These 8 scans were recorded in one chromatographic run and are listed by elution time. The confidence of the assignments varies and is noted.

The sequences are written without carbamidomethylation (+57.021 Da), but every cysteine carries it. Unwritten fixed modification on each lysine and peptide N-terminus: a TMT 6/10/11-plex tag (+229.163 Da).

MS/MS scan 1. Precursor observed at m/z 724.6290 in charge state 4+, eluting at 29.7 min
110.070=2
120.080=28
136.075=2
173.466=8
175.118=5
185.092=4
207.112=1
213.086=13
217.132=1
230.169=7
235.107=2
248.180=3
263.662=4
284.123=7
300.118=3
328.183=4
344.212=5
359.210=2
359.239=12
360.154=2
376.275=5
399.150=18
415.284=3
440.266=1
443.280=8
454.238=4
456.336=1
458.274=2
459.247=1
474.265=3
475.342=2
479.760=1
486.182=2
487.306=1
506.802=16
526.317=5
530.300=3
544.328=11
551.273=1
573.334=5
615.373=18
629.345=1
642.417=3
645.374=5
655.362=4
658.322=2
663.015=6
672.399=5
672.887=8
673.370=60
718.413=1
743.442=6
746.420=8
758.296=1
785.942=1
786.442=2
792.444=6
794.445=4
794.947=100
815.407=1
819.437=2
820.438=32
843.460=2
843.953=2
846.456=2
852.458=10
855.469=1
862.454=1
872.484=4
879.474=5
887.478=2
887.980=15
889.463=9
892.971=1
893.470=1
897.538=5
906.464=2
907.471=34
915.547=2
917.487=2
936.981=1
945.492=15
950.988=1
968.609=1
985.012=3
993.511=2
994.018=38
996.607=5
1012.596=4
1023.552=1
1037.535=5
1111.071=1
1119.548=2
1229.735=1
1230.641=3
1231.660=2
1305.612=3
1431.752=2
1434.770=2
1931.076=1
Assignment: NVTEFSPDADPFDKEAVVDLAR via the M+2 peak, confident, 99%
Mods: only the fixed ones | Theoretical neutral mass: 2892.4911 Da | Cleavages seen: 20 of 21 | Source protein: Uncharacterized protein (CTHT_0048650, G0SB26)
Labelled peaks: imm(F) = 120.080 | y1+ = 175.118 | SP internal = 185.092 | FS-CO internal = 207.112 | PD internal = 213.086 | whole tag = 230.169 | FS internal = 235.107 | PDA internal = 284.123 | SPD internal = 300.118 | VDL internal = 328.183 | b1+ = 344.212 | y3+ = 359.239 | DPF internal = 360.154 | PDAD internal = 399.150 | a2+ = 415.284 | b2+ = 443.280 | y4+ = 474.265 | KE internal = 487.306 | b3-H2O+ = 526.317 | y12+++ = 530.300 | b3+ = 544.328 | y5+ = 573.334 | y9++ = 615.373 | a4+ = 645.374 | b4-H2O+ = 655.362 | y16+++ = 663.015 | y6+ = 672.399 | y10++ = 672.887 | b4+ = 673.370 | y7+ = 743.442 | y11++ = 746.420 | y12-H2O++ = 785.942 | y12-H2O++ isotope = 786.442 | a5+ = 792.444 | y12++ = 794.947 | b5+ = 820.438 | y13-H2O++ = 843.460 | y13-NH3++ = 843.953 | PFDKE internal = 846.456 | y13++ = 852.458 | y8+ = 872.484 | a6+ = 879.474 | y14++ = 887.980 | b6-H2O+ = 889.463 | b6+ = 907.471 | PFDKEA internal = 917.487 | y15-NH3++ = 936.981 | y15++ = 945.492 | y16-H2O++ = 985.012 | y16++ = 994.018 | y17++ = 1037.535 | y18++ = 1111.071 | b8+ = 1119.548 | y9+ = 1229.735 | b10+ = 1305.612

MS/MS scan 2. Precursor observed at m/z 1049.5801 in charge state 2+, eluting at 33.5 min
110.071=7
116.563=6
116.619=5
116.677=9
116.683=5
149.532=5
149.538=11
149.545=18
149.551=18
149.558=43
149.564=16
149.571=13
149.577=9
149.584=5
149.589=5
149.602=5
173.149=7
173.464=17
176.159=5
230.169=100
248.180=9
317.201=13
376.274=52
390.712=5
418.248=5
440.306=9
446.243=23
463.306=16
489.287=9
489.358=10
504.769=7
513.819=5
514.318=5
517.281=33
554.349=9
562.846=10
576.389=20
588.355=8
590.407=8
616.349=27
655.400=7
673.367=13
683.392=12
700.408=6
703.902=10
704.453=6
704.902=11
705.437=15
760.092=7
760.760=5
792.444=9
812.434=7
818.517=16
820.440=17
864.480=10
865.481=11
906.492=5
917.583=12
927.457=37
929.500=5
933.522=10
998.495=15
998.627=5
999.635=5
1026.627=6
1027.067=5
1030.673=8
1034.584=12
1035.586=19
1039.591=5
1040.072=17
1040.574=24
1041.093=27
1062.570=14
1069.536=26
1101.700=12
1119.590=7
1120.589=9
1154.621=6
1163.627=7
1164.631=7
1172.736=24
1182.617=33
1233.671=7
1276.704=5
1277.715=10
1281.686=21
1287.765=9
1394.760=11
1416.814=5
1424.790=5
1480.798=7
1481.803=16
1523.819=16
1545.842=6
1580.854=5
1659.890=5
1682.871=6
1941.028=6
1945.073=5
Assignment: SEAVGFLEGLCNTIK via the M+2 peak, confident, 99%
Mods: only the fixed ones | Theoretical neutral mass: 2095.1389 Da | Cleavages seen: 14 of 14 | Source protein: Folylpolyglutamate synthase (CTHT_0073840, G0SHY7)
Labelled peaks: whole tag = 230.169 | b1+ = 317.201 | y1+ = 376.274 | a2+ = 418.248 | b2+ = 446.243 | a3+ = 489.287 | y2+ = 489.358 | b3+ = 517.281 | a4+ = 588.355 | y3+ = 590.407 | b4+ = 616.349 | b5+ = 673.367 | y4+ = 704.453 | a6+ = 792.444 | b6+ = 820.440 | y5+ = 864.480 | y5+ isotope = 865.481 | b7+ = 933.522 | y7+ = 1034.584 | y7+ isotope = 1035.586 | precursor-NH3++ = 1040.072 | precursor-NH3++ isotope = 1040.574 | b8+ = 1062.570 | b9+ = 1119.590 | b9+ isotope = 1120.589 | y8+ = 1163.627 | y8+ isotope = 1164.631 | y9+ = 1276.704 | y9+ isotope = 1277.715 | y11+ = 1480.798 | y11+ isotope = 1481.803

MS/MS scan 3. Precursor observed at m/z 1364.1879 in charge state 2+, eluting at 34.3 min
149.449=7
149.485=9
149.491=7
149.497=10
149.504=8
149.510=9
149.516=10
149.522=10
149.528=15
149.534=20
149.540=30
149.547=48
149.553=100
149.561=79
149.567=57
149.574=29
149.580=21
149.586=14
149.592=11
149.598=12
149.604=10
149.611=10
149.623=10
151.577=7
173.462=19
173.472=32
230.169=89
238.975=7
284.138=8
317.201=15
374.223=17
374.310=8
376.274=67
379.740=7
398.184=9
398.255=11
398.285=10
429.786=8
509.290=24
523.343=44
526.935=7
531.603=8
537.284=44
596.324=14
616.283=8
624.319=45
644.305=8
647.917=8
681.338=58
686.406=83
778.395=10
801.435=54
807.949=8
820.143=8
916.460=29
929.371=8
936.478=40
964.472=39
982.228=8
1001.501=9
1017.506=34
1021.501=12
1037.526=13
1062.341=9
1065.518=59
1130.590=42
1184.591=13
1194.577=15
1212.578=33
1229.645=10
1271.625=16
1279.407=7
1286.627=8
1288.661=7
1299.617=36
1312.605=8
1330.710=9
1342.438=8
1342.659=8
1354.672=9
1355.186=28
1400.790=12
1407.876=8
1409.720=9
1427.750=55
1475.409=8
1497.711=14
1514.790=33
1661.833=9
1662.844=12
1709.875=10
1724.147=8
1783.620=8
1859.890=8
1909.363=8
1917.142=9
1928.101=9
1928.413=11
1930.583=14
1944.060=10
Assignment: SGYSGPWTFSPTVLTN[+0.9840]DYFK via the M+1 peak, fairly confident, 90%
Mods: deamidation on N16 | Theoretical neutral mass: 2725.3681 Da | Cleavages seen: 19 of 19 | Source protein: Peroxidase (CTHT_0054130, G0SBM7)
Labelled peaks: whole tag = 230.169 | PW internal = 284.138 | b1+ = 317.201 | b2+ = 374.223 | y1+ = 376.274 | a3+ = 509.290 | y2+ = 523.343 | b3+ = 537.284 | a4+ = 596.324 | b4+ = 624.319 | b5+ = 681.338 | y3+ = 686.406 | b6+ = 778.395 | y4+ = 801.435 | y5+ = 916.460 | a7+ = 936.478 | b7+ = 964.472 | y6+ = 1017.506 | a8+ = 1037.526 | b8+ = 1065.518 | y7+ = 1130.590 | a9+ = 1184.591 | b9-H2O+ = 1194.577 | b9+ = 1212.578 | y8+ = 1229.645 | a10+ = 1271.625 | b10+ = 1299.617 | y9+ = 1330.710 | precursor-H2O++ = 1354.672 | precursor-NH3++ = 1355.186 | y10+ = 1427.750 | b12+ = 1497.711 | y11+ = 1514.790 | b14+ = 1709.875

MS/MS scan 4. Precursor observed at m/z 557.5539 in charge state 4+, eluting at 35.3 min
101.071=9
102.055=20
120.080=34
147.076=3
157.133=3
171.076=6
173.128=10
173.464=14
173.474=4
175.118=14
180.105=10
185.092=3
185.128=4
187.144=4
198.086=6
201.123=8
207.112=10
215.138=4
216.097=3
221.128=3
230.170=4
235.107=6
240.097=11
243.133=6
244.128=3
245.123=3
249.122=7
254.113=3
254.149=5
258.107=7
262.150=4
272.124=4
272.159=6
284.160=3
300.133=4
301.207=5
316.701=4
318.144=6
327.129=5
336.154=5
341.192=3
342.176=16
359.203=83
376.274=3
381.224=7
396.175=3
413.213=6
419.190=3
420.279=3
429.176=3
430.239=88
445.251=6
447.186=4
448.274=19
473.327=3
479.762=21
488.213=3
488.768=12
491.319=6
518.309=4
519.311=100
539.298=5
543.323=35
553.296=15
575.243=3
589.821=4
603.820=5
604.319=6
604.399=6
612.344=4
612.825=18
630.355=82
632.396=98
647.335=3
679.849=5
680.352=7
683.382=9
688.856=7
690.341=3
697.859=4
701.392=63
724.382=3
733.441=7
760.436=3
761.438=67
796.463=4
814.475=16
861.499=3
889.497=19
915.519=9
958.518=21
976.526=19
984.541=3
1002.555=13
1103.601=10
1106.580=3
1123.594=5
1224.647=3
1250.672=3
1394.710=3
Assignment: AFALEQSFTSTLASLAPSR via the M+1 peak, confident, 99%
Mods: only the fixed ones | Theoretical neutral mass: 2225.1895 Da | Cleavages seen: 18 of 18 | Source protein: MICOS complex subunit (CTHT_0053080, G0SDV0)
Labelled peaks: imm(Q) = 101.071 | imm(E) = 102.055 | imm(F) = 120.080 | AL-CO internal = 157.133 | SL-CO internal = 173.128 | y1+ = 175.118 | y3++ = 180.105 | PS internal = 185.092 | AL internal = 185.128 | TL-CO internal = 187.144 | QS-H2O internal = 198.086 | SL internal = 201.123 | y4-NH3++ = 207.112 | TL internal = 215.138 | QS internal = 216.097 | FT-CO internal = 221.128 | whole tag = 230.170 | SF internal = 235.107 | EQ-H2O internal = 240.097 | LE internal = 243.133 | y2-NH3+ = 245.123 | FT internal = 249.122 | LAS-H2O internal = 254.149 | EQ internal = 258.107 | y2+ = 262.150 | LAS internal = 272.159 | b1+ = 301.207 | SFT-H2O internal = 318.144 | SFT internal = 336.154 | y3-H2O+ = 341.192 | y3-NH3+ = 342.176 | y3+ = 359.203 | y4-NH3+ = 413.213 | a2+ = 420.279 | y4+ = 430.239 | b2+ = 448.274 | a3+ = 491.319 | b3+ = 519.311 | y5+ = 543.323 | a4+ = 604.399 | y6-H2O+ = 612.344 | y6+ = 630.355 | b4+ = 632.396 | y7-H2O+ = 683.382 | y7+ = 701.392 | y14-H2O++ = 724.382 | a5+ = 733.441 | b5+ = 761.438 | y8-H2O+ = 796.463 | y8+ = 814.475 | a6+ = 861.499 | b6+ = 889.497 | y9+ = 915.519 | b7-H2O+ = 958.518 | b7+ = 976.526 | y10-H2O+ = 984.541 | y10+ = 1002.555 | y11+ = 1103.601 | b8+ = 1123.594 | b9+ = 1224.647 | y12+ = 1250.672 | b11-H2O+ = 1394.710

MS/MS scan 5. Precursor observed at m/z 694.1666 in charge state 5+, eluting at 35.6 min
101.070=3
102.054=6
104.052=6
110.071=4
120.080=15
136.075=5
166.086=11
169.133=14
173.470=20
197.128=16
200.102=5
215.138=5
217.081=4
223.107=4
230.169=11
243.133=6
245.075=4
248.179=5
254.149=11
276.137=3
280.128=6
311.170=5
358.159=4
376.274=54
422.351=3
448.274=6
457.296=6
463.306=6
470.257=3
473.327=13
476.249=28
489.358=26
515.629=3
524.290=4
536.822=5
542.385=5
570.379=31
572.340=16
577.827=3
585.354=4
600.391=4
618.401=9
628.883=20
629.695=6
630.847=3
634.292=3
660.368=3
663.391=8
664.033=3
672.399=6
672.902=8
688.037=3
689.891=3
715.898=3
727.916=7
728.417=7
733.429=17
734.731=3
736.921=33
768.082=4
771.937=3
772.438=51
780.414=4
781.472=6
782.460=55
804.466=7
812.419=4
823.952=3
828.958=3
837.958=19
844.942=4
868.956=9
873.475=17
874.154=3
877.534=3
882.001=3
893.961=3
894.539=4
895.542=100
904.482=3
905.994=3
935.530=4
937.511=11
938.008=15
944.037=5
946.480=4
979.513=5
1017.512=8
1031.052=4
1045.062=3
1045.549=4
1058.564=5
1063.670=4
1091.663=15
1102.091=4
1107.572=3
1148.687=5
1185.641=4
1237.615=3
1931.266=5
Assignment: DKIEQALSEAMAQLEIEDSTADELK via the M+2 peak, leaning, 70%; or DKIEQALSEAMAQ[+0.9840]LEIEDSTADELK via the M+1 peak, doubtful, 20%
Deamidation and a 13C precursor both add about 1 Da.
Source protein: Ribosome-associated molecular chaperone SSB1 (SSB1, G0SCU5)
Labelled peaks for the leading candidate: imm(Q) = 101.070 | imm(E) = 102.054 | imm(M) = 104.052 | whole tag = 230.169 | IED internal = 358.159 | y1+ = 376.274 | y2+ = 489.358 | b5++ = 536.822 | b6++ = 572.340 | y3-H2O+ = 600.391 | y3+ = 618.401 | b7++ = 628.883 | b8-H2O++ = 663.391 | b8++ = 672.399 | b8++ isotope = 672.902 | b9-H2O++ = 727.916 | b9-H2O++ isotope = 728.417 | y4+ = 733.429 | b9++ = 736.921 | b10++ = 772.438 | y5+ = 804.466 | b11-H2O++ = 828.958 | b11++ = 837.958 | b12++ = 873.475 | b13++ = 937.511 | b13++ isotope = 938.008 | b15++ = 1058.564 | y8+ = 1107.572

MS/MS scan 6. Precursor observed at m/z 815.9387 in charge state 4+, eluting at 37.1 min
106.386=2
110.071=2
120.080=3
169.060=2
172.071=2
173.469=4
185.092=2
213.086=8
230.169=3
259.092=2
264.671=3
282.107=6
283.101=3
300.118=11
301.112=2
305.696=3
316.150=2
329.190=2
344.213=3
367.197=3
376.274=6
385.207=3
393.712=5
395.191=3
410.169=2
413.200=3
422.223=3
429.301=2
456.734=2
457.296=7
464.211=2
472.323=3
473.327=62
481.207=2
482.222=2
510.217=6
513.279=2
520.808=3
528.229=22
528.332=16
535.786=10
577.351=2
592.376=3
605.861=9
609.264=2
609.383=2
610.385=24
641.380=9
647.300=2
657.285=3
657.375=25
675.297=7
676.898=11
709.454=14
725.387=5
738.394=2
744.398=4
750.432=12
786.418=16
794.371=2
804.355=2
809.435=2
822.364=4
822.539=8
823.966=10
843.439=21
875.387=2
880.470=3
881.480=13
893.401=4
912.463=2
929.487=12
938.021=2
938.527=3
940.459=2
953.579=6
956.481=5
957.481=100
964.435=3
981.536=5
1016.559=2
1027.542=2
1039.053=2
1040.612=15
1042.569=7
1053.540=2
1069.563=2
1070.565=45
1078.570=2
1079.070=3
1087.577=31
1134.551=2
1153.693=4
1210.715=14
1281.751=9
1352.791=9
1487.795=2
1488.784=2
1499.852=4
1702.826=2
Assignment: NIAEEGNIP[+15.9949]DSLDFFAAGLSMIVHPK via the M+1 peak, fairly confident, 90%
Mods: oxidation on P9 | Theoretical neutral mass: 3258.7000 Da | Cleavages seen: 25 of 25 | Source protein: coproporphyrinogen oxidase (CTHT_0005000, G0RY10)
Labelled peaks: imm(H) = 110.071 | imm(F) = 120.080 | GN internal = 172.071 | whole tag = 230.169 | EE internal = 259.092 | EGN-H2O internal = 283.101 | EGN internal = 301.112 | y3++ = 305.696 | DSL internal = 316.150 | b1+ = 344.213 | y1+ = 376.274 | DFF internal = 410.169 | a2+ = 429.301 | b2+ = 457.296 | y2+ = 473.327 | DFFA internal = 481.207 | y7++ = 520.808 | b3+ = 528.332 | y8++ = 577.351 | y3-H2O+ = 592.376 | y9++ = 605.861 | y3+ = 610.385 | y10++ = 641.380 | b4+ = 657.375 | y11++ = 676.898 | y4+ = 709.454 | y12++ = 750.432 | b5+ = 786.418 | y5+ = 822.539 | y13++ = 823.966 | b6+ = 843.439 | y14++ = 881.480 | a7+ = 929.487 | y15++ = 938.021 | y15++ isotope = 938.527 | b7-NH3+ = 940.459 | y6+ = 953.579 | b7+ = 957.481 | y16++ = 981.536 | y17++ = 1039.053 | y7+ = 1040.612 | a8+ = 1042.569 | b8-NH3+ = 1053.540 | b8+ = 1070.565 | y8+ = 1153.693 | y9+ = 1210.715 | y10+ = 1281.751 | y11+ = 1352.791 | y12+ = 1499.852

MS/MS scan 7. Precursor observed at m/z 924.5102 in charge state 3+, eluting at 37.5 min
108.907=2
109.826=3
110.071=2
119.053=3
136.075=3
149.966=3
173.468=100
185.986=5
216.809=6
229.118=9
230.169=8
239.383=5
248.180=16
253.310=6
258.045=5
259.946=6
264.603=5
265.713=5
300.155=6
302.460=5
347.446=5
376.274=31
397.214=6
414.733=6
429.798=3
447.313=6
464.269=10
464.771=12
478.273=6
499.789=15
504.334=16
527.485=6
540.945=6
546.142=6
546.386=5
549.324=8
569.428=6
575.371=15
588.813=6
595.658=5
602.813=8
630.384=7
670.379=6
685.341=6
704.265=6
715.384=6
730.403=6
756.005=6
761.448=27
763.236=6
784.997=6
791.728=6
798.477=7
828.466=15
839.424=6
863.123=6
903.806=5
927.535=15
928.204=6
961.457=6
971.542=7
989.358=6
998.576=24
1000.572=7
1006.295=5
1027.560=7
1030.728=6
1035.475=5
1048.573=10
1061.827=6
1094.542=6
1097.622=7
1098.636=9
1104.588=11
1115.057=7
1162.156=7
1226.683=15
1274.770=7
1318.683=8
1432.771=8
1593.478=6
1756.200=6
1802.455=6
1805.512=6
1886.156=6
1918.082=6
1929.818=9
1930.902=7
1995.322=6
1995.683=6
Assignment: ALEGDLVAVELLDVDEVWAQK via the M+1 peak, confident, 99%
Mods: only the fixed ones | Theoretical neutral mass: 2769.5206 Da | Cleavages seen: 11 of 20 | Source protein: RNB domain-containing protein (CTHT_0027950, G0S7F4)
Labelled peaks: whole tag = 230.169 | LEG internal = 300.155 | y1+ = 376.274 | y2+ = 504.334 | y3+ = 575.371 | b5+ = 715.384 | y4+ = 761.448 | b6+ = 828.466 | b7+ = 927.535 | y6-H2O+ = 971.542 | b8+ = 998.576 | y7+ = 1104.588 | b10+ = 1226.683 | y9+ = 1318.683

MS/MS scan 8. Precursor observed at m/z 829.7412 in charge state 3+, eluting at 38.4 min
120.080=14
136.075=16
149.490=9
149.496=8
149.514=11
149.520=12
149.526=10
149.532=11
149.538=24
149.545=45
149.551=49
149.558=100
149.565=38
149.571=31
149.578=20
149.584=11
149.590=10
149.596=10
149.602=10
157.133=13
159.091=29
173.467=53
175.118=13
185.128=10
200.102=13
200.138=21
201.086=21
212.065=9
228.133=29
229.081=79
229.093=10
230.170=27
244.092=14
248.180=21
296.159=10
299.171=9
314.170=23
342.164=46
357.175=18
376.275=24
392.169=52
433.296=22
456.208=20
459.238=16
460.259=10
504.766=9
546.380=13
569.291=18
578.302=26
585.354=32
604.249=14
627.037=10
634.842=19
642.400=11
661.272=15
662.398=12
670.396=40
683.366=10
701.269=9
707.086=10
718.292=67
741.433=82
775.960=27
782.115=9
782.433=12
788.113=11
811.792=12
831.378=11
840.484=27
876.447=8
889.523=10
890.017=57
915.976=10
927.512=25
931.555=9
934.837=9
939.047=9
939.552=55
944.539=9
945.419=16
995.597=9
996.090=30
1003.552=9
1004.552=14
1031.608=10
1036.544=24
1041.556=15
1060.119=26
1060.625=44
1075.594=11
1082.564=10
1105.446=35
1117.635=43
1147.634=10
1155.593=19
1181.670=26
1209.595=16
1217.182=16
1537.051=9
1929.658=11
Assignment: ETPIAWNNLLCNIGGPN[+0.9840]GCR via the M+1 peak, leaning, 80%
Labelled peaks: imm(W) = 159.091 | y1+ = 175.118 | IGG internal = 228.133 | whole tag = 230.170 | y3+ = 392.169 | b2+ = 460.259 | y5+ = 604.249 | a4+ = 642.400 | y6+ = 661.272 | b4+ = 670.396 | y7-NH3+ = 701.269 | y7+ = 718.292 | b5+ = 741.433 | y8+ = 831.378 | b6+ = 927.512 | y9+ = 945.419 | b7+ = 1041.556 | y10+ = 1105.446 | b8+ = 1155.593

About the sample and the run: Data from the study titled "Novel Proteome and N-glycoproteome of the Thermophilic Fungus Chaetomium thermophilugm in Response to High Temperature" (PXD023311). Taxonomy: Thermochaetoides thermophila. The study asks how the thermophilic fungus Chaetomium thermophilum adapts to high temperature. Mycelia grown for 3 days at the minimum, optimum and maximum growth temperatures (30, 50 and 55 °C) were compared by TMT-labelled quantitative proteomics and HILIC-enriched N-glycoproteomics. Recorded for this sample: strain: CGMCC 3.17990; material: mycelium; medium: CCM medium; time: 3 days growth; temperature: 30, 50 and 55 °C mixed in one TMT set; fraction: 12. Proteolysis: trypsin. Instrument and fragmentation method: Q Exactive Plus, HCD.